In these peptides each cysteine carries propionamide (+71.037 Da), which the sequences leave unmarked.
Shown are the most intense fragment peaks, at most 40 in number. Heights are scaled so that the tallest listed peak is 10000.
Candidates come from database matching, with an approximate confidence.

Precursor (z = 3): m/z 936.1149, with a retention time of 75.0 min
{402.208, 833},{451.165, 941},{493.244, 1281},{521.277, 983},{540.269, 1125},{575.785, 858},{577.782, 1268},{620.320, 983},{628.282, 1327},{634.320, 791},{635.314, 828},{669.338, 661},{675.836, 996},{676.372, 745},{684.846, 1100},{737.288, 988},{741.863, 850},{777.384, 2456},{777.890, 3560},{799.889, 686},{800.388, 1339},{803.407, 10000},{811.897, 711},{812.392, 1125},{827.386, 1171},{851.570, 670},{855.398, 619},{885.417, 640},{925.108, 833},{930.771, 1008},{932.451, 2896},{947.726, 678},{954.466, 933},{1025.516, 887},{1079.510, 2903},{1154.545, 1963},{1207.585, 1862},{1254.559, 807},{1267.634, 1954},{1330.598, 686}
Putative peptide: no peptide assigned
Neutral mass: 2805.323 Da

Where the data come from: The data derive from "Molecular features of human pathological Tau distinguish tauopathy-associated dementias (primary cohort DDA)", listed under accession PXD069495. Origin (species): Homo sapiens. Sample details: material: cerebral cortex; clinical group: chronic traumatic encephalopathy; extract: sarkosyl-insoluble fraction. Digested with trypsin. Acquisition was done on timsTOF Pro.